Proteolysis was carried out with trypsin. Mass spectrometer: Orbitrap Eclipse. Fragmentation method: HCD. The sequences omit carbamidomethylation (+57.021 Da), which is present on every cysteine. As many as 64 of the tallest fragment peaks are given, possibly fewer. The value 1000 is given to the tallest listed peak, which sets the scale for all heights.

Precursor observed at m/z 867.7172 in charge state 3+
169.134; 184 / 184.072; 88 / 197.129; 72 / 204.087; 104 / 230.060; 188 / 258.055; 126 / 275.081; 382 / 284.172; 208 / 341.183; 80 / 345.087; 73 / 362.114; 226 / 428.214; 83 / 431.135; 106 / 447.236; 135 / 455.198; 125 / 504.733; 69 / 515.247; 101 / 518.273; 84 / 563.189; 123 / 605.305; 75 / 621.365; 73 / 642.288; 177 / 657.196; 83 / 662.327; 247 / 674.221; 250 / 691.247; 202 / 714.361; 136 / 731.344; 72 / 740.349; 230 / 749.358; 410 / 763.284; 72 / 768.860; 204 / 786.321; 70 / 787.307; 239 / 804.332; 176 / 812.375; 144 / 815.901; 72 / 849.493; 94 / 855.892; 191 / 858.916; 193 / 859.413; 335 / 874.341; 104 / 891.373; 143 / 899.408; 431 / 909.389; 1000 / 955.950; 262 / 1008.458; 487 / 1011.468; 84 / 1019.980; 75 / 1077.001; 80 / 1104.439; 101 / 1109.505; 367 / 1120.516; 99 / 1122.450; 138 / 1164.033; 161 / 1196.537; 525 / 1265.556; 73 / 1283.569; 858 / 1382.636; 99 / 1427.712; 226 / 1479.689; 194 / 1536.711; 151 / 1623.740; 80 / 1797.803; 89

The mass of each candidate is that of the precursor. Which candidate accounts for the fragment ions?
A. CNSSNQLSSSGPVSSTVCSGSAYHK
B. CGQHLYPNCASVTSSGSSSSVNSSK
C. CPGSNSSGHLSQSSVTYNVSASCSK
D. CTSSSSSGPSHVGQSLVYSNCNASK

The answer is A, CNSSNQLSSSGPVSSTVCSGSAYHK.

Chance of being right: 0.99
Marked peaks: 284.172 [y2 +HK], 447.236 [y3 +Y], 518.273 [y4 +A], 605.305 [y5 +S], 662.327 [y6 +G], 749.358 [y7 +S], 909.389 [y8 +C], 455.198 [y8^2+], 1008.458 [y9 +V], 504.733 [y9^2+], 1109.505 [y10 +T], 1196.537 [y11 +S], 1283.569 [y12 +S], 642.288 [y12^2+], 1382.636 [y13 +V], 1479.689 [y14 +P], 740.349 [y14^2+], 1536.711 [y15 +G], 768.860 [y15^2+], 1623.740 [y16 +S], 812.375 [y16^2+], 855.892 [y17^2+ +S], 1797.803 [y18 +S], 899.408 [y18^2+], 955.950 [y19^2+ +L], 1019.980 [y20^2+ +Q], 1077.001 [y21^2+ +N], 1120.516 [y22^2+ +S], 1164.033 [y23^2+ +S], 275.081 [b2 +CN], 362.114 [b3 +S], 563.189 [b5 +SN], 691.247 [b6 +Q], 804.332 [b7 +L], 1122.450 [b11], 731.344 [y7-H2O], 1265.556 [y12-H2O], 1011.468 [y20-NH3^2+], 258.055 [b2-NH3], 345.087 [b3-NH3], 431.135 [b4-H2O], 674.221 [b6-NH3], 786.321 [b7-H2O], 787.307 [b7-NH3], 874.341 [b8-NH3], 1104.439 [b11-H2O], 169.134 [int PV-CO], 197.129 [int PV], 341.183 [int SGPV]